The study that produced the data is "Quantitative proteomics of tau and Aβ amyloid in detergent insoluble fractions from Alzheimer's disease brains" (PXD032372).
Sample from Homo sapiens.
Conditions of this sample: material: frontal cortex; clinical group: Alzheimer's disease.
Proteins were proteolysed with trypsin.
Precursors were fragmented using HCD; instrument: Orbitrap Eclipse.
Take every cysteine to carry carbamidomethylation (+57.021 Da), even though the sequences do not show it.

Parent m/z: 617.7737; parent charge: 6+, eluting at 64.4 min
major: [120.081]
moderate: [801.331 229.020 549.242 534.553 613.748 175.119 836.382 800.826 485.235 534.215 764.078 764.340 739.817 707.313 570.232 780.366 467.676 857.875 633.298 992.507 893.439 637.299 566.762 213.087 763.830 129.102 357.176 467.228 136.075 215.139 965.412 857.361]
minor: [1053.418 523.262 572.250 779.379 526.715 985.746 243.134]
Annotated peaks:
mz,ion
175.119,y1
707.313,y5
965.412,y7
526.715,y8 2+
570.232,y9 2+
613.748,y10 2+
985.746,y25 3+
485.235,b5-H2O
120.081,immonium F
Proposed sequence: QSVTSFPDADAFHHQVHDDDLLSSSEEECKDR 60%
Precursor neutral mass: 3700.599 Da